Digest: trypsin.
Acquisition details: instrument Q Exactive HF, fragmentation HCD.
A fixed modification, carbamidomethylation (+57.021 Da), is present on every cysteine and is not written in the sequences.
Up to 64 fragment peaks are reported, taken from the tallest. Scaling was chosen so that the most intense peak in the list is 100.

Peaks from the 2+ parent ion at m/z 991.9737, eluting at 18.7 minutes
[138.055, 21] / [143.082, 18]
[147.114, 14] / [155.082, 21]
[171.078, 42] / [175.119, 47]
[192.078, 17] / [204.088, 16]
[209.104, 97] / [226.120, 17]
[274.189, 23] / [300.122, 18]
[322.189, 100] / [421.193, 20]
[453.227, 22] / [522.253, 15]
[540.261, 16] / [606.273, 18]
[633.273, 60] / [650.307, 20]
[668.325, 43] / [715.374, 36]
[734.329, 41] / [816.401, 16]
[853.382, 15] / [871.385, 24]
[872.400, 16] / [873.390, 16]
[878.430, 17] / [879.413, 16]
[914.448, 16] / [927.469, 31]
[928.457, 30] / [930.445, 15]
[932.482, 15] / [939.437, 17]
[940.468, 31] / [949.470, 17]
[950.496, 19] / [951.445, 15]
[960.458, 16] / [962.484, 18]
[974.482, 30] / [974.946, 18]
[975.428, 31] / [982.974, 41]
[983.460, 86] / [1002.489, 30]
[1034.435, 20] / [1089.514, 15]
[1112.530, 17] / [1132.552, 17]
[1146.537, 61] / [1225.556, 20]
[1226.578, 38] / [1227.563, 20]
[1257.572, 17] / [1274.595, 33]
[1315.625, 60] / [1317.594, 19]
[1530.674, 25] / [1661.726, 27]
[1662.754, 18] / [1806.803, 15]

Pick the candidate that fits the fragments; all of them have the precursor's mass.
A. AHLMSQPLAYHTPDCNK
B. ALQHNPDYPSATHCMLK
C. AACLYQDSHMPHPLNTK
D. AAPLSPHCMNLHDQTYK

A (AHLMSQPLAYHTPDCNK).

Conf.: very strong
Marked peaks:
mz,ion
147.114,y1
209.104,b2
226.120,int(QP)
322.189,b3
421.193,y3
453.227,b4
522.253,b5-H2O
540.261,b5
633.273,y5
650.307,b6-H2O
668.325,b6
853.382,b15-NH3^2
871.385,y7
879.413,y15-NH3^2
932.482,b9-NH3
982.974,parent-H2O^2
983.460,parent-NH3^2
1034.435,y8
1315.625,y11
1530.674,y13
1661.726,y14